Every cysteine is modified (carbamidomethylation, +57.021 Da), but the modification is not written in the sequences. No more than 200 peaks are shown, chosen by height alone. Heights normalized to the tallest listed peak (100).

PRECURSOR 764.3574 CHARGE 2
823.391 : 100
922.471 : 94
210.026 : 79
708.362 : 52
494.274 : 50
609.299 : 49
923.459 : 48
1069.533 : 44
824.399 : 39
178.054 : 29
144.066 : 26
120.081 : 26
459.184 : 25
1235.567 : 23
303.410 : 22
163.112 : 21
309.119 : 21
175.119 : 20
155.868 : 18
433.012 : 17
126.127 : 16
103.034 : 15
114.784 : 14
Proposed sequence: [Acetyl]-TSNNFVDVDTFAR
P(correct): 0.99
Alternative assignments: nothing close
Modifications: acetylation on the N-terminus | Chemical formula: C66H98N18O24 | Theoretical neutral mass: 1526.7001 Da | Mass error: +0.1 ppm | Neutral mass: 1526.700 Da
Fragment annotation:
mz,ion
120.081,Imm-F
144.066,b(1)+
175.119,y(1)+
459.184,b(4)+
494.274,y(4)+
609.299,y(5)+
708.362,y(6)+
823.391,y(7)+
824.399,y(7)+ 13C
922.471,y(8)+
1069.533,y(9)+

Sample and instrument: Digestion enzyme: trypsin. Fragmentation was carried out by HCD, with Q Exactive as the instrument.